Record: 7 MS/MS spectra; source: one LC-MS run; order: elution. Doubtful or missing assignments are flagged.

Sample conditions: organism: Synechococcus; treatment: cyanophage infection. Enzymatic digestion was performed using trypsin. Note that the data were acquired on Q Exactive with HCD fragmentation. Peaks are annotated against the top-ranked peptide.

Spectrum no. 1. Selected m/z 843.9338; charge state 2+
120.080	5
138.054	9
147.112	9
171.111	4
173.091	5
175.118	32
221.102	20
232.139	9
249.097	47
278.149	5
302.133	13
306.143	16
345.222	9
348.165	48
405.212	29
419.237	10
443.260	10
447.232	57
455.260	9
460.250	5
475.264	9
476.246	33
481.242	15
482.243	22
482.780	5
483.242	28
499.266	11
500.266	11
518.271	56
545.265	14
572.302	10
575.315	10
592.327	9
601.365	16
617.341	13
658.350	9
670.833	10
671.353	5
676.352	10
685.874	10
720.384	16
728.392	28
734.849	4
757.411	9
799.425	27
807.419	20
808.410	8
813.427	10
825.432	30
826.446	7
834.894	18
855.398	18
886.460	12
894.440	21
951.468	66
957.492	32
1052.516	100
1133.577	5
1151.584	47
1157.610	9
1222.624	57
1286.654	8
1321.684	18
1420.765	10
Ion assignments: 147.11 [y1] | 443.26 [y4] | 728.39 [y7] | 799.43 [y8] | 886.46 [y9] | 957.49 [y10] | 1157.61 [y12] | 1286.65 [y13] | 173.09 [b2] | 302.13 [b3]
Leading candidate: TAEVETVASAPTSPAQK
Confidence: 90%
Runners-up: none in contention
Modifications: none; Monoisotopic mass: 1685.8472 Da; Bond coverage: 10 of 16

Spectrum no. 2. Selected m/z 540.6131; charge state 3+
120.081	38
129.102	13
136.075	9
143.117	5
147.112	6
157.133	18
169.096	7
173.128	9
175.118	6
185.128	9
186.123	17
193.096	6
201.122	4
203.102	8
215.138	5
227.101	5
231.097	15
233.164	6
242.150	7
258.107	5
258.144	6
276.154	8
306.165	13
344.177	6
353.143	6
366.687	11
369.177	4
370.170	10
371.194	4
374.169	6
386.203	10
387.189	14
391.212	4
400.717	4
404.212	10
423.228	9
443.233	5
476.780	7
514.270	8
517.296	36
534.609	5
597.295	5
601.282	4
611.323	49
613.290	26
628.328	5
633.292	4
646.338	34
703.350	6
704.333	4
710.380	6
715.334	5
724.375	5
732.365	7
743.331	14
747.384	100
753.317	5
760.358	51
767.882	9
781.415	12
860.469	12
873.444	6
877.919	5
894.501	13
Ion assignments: 147.11 [y1] | 276.15 [y2] | 404.21 [y3] | 517.30 [y4] | 646.34 [y5] | 747.38 [y6] | 860.47 [y7] | 613.29 [b5] | 760.36 [b6] | 873.44 [b7] | 129.10 [y1-H2O] | 258.14 [y2-H2O] | 386.20 [y3-H2O] | 387.19 [y3-NH3] | 628.33 [y5-H2O] | 370.17 [b3-NH3] | 743.33 [b6-NH3] | 732.37 [a6] | 534.61 [precursor-H2O+++] | 203.10 [int TE-CO] | 215.14 [int IT] | 227.10 [int PE] | 231.10 [int TE] | 242.15 [int IQ] | 258.11 [int QE] | 371.19 [int EIQ] | 374.17 [int PEF] | 120.08 [F immonium]
Leading candidate: (cam)-SNKPEFITEIQEK
Confidence: 50%
Runners-up: SNK(cam)PEFITEIQEK - 20%; other - 30%
Localization is not certain.

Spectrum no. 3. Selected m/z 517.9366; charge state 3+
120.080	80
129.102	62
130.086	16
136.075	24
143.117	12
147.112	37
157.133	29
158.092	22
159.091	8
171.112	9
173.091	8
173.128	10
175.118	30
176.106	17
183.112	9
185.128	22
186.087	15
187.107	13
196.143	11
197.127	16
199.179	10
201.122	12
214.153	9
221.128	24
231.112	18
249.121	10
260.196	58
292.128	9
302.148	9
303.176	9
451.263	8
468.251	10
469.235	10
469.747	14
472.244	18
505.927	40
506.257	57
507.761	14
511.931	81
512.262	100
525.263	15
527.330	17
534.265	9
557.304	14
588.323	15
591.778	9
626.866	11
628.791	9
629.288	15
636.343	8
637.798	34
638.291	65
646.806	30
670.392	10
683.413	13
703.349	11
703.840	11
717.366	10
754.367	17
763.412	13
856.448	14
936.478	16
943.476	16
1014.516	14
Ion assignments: no assignments
Leading candidate: no peptide assigned

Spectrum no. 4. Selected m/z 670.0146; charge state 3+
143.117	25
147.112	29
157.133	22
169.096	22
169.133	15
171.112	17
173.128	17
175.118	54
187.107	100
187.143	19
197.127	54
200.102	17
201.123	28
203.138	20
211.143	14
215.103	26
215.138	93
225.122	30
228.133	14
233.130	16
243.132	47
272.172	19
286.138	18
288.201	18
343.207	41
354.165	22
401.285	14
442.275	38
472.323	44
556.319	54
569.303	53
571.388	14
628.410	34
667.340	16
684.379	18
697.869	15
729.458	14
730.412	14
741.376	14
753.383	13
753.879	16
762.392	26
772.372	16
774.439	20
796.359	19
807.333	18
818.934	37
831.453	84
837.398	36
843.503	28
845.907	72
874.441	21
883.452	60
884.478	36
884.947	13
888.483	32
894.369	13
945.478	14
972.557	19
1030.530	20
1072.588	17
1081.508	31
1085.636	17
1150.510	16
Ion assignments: 175.12 [y1] | 288.20 [y2] | 401.29 [y3] | 472.32 [y4] | 571.39 [y5] | 628.41 [y6] | 729.46 [y7] | 843.50 [y8] | 1085.64 [y10] | 697.87 [y12++] | 762.39 [y13++] | 818.93 [y14++] | 883.45 [y15++] | 243.13 [b2] | 753.38 [y13-H2O++] | 753.88 [y13-NH3++] | 874.44 [y15-H2O++] | 225.12 [b2-H2O] | 354.17 [b3-H2O] | 215.14 [a2] | 228.13 [int GVA]
Leading candidate: EIELEDH(cam)IENTGVALIR
Confidence: 55%
Runners-up: EIELED(cam)HIENTGVALIR - 15%; other - 30%
Localization is not certain.

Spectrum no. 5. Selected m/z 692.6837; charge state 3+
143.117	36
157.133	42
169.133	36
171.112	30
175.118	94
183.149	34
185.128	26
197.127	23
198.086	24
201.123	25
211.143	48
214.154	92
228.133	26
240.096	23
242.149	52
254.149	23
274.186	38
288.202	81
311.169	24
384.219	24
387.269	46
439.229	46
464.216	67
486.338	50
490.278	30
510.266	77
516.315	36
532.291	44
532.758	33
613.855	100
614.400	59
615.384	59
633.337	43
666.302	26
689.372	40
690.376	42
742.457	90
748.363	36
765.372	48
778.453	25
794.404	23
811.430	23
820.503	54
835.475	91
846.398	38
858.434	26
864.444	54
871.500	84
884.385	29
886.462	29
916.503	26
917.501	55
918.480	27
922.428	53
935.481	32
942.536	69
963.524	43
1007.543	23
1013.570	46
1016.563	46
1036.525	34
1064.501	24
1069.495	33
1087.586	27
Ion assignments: 175.12 [y1] | 288.20 [y2] | 516.32 [y4] | 615.38 [y5] | 778.45 [y6] | 835.48 [y7] | 963.52 [y8] | 384.22 [b4] | 1016.56 [y9-H2O]
Leading candidate: AAIQDLDEQGAQGYVLDLR as its M+1 isotope
Confidence: 90%
Runners-up: none in contention
Modifications: none; Monoisotopic mass: 2074.0331 Da; Bond coverage: 8 of 18
Probably mixed in: GIVNNLAEPVFSSDTPM(ox)IR [z=3] - 171.11 [b2] | 532.29 [y4] | 633.34 [y5] | 748.36 [y6] | 811.43 [b8] | 922.43 [y8] | 1069.50 [y9]

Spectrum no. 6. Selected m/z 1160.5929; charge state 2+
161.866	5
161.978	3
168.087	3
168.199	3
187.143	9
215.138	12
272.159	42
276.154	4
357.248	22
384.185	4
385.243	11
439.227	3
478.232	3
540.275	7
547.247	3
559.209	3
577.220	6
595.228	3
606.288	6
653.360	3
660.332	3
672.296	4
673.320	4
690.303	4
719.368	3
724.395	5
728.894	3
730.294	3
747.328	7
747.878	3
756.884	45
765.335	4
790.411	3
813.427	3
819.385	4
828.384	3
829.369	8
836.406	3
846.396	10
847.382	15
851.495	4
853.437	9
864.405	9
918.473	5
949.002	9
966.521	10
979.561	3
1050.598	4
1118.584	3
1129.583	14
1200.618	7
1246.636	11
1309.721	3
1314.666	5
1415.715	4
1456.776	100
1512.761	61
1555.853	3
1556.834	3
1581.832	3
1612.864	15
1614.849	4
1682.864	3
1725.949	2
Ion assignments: 276.15 [y2] | 478.23 [y4] | 606.29 [y5] | 719.37 [y6] | 790.41 [y7] | 918.47 [y8] | 1118.58 [y10] | 1246.64 [y12] | 1456.78 [y14] | 728.89 [y14++] | 1555.85 [y15] | 1612.86 [y16] | 1725.95 [y17] | 595.23 [b5] | 765.34 [b7] | 864.41 [b8] | 577.22 [b5-H2O] | 690.30 [b6-H2O] | 747.33 [b7-H2O] | 846.40 [b8-H2O] | 847.38 [b8-NH3] | 1512.76 [b15-H2O] | 836.41 [a8] | 272.16 [int ATV]
Leading candidate: ETYNSLGVPIGATVQAIQAMKE
Confidence: 99%
Runners-up: none in contention
Modifications: none; Monoisotopic mass: 2319.1780 Da; Bond coverage: 12 of 21

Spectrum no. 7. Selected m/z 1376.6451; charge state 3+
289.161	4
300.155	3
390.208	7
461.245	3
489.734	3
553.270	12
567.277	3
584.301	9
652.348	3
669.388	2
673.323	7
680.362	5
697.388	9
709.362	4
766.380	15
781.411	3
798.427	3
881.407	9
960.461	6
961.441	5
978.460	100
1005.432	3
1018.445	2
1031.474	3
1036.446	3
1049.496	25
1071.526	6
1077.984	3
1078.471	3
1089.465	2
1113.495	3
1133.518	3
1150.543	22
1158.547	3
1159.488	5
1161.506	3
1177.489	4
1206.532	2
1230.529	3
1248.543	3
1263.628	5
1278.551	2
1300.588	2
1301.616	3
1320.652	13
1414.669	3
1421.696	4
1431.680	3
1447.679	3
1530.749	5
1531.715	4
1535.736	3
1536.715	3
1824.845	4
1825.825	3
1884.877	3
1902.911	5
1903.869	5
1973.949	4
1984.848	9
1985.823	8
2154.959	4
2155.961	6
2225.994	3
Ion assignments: 289.16 [y2] | 390.21 [y3] | 553.27 [y4] | 709.36 [y6] | 766.38 [y7] | 881.41 [y8] | 978.46 [y9] | 489.73 [y9++] | 1049.50 [y10] | 1150.54 [y11] | 1263.63 [y12] | 1320.65 [y13] | 1421.70 [y14] | 1535.74 [y15] | 1984.85 [y18] | 2154.96 [y20] | 1077.98 [y20++] | 2225.99 [y21] | 1113.50 [y21++] | 300.16 [b3] | 584.30 [b6] | 697.39 [b7] | 798.43 [b8] | 961.44 [y9-NH3] | 1133.52 [y11-NH3] | 567.28 [b6-NH3] | 680.36 [b7-NH3] | 781.41 [b8-NH3] | 1300.59 [b13-NH3] | 1884.88 [b19-NH3] | 669.39 [a7] | 2155.96 [y20 isotope]
Leading candidate: LDAVNAITSNASC(cam)IVSDAVAGIC(cam)C(cam)ENTGLTAPN(deam)GGVYTNR as its M+1 isotope
Confidence: 90%
Runners-up: none in contention
Modifications: carbamidomethylation on C13, carbamidomethylation on C23, carbamidomethylation on C24 and deamidation on N33; Monoisotopic mass: 4125.9042 Da; Bond coverage: 20 of 39